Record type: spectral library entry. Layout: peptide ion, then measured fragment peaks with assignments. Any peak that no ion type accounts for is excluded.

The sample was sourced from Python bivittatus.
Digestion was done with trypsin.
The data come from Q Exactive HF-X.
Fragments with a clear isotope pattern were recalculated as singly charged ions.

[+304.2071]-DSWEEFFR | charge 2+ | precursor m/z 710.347
112.087  333 "R-17 immonium"
120.081  3472 "F immonium"
158.092  738 "y1-17"
159.092  507 "W immonium"
175.119  3256 "y1"
305.161  1031 "y2-17"
305.214  876 "tag ion"
322.187  437 "y2"
420.241  1385 "b1"
452.230  435 "y3-17"
469.256  1738 "y3"
507.274  584 "b2"
532.201  193 "int. SWEE"
598.299  1831 "y4"
665.357  281 "a3"
693.354  791 "b3"
701.339  225 "precursor-18^2"
727.341  225 "y5"
794.400  227 "a4"
822.395  1569 "b4"
913.422  420 "y6"
923.445  258 "a5"
951.439  2305 "b5"
1000.452  6773 "y7"
1070.511  372 "a6"
1098.514  660 "b6"
1419.687  10000 "precursor"
Certainty: 99%

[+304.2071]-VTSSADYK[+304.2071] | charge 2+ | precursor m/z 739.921
305.214  1295 "tag ion"
376.288  1203 "a1"
404.283  2771 "b1"
451.320  1411 "y1"
505.331  768 "b2"
564.369  107 "a3"
574.352  166 "b3-18"
592.363  588 "b3"
614.383  3093 "y2"
651.399  107 "a4"
661.383  170 "b4-18"
679.395  602 "b4"
722.438  126 "a5"
729.410  632 "y3"
732.417  174 "b5-18"
750.431  668 "b5"
800.447  525 "y4"
865.459  3320 "b6"
887.479  649 "y5"
974.511  812 "y6"
1000.528  242 "a7"
1028.522  885 "b7"
1057.546  125 "y7-18"
1075.559  2062 "y7"
1478.834  10000 "precursor"
Certainty: 99%

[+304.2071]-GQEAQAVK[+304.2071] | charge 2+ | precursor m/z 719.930
305.214  479 "tag ion"
362.236  387 "b1"
451.320  1960 "y1"
462.299  118 "a2"
490.294  580 "b2"
550.388  771 "y2"
591.341  247 "a3"
619.337  1132 "b3"
621.425  1029 "y3"
662.379  227 "a4"
690.374  978 "b4"
710.924  139 "precursor-18^2"
732.457  234 "y4-17"
749.484  565 "y4"
790.438  222 "a5"
818.433  1466 "b5"
820.521  654 "y5"
861.473  192 "a6"
889.469  1763 "b6"
949.561  322 "y6"
960.542  155 "a7"
988.538  1667 "b7"
1077.624  168 "y7"
1438.850  10000 "precursor"
Certainty: 99%

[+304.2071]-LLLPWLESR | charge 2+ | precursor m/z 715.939
112.087  149 "R-17 immonium"
158.092  286 "y1-17"
159.092  320 "W immonium"
175.119  1036 "y1"
245.125  319 "y2-17"
262.151  2182 "y2"
305.214  827 "tag ion"
390.304  713 "a1"
397.224  340 "int. LPW"
418.299  1571 "b1"
487.251  157 "y4-17"
526.266  445 "int. PWLE"
531.383  1645 "b2"
616.471  162 "a3"
644.467  2697 "b3"
706.932  170 "precursor-18^2"
770.383  615 "y6-17"
787.410  1785 "y6"
899.603  162 "a5"
900.494  471 "y7"
927.599  533 "b5"
1013.577  1494 "y8"
1169.723  186 "b7"
1430.869  10000 "precursor"
Certainty: 99%

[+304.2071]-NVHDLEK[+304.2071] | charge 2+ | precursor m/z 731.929
110.072  1747 "H immonium"
305.214  3541 "tag ion"
391.263  767 "a1"
419.257  6965 "b1"
451.320  5128 "y1"
490.331  3093 "a2"
518.326  5273 "b2"
580.362  3076 "y2"
627.390  1844 "a3"
655.385  3945 "b3"
693.447  6866 "y3"
722.923  652 "precursor-18^2"
723.418  1092 "precursor-17^2"
770.412  10000 "b4"
808.474  5160 "y4"
883.497  2948 "b5"
945.533  6169 "y5"
984.546  628 "a6"
1012.539  4355 "b6"
1044.600  1975 "y6"
Certainty: 99%

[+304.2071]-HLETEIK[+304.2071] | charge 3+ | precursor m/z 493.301
110.072  1956 "H immonium"
203.103  753 "int. ET-28"
213.087  611 "int. ET-18"
215.139  441 "int. LE-28"
221.640  2751 "b1^2"
231.098  803 "int. ET"
243.134  432 "int. LE"
305.215  1494 "tag ion"
326.171  282 "int. LET-18"
344.182  162 "int. LET"
414.279  2517 "a1"
442.273  10000 "b1"
451.320  7178 "y1"
527.363  1075 "a2"
555.358  3218 "b2"
564.404  3564 "y2"
656.405  1141 "a3"
675.437  435 "y3-18"
684.400  3938 "b3"
693.446  912 "y3"
739.443  194 "precursor^2"
767.437  3196 "b4-18"
776.473  192 "y4-18"
785.447  1262 "b4"
794.495  1177 "y4"
886.496  323 "a5"
896.480  710 "b5-18"
905.525  233 "y5-18"
914.489  933 "b5"
923.535  205 "y5"
Certainty: 99%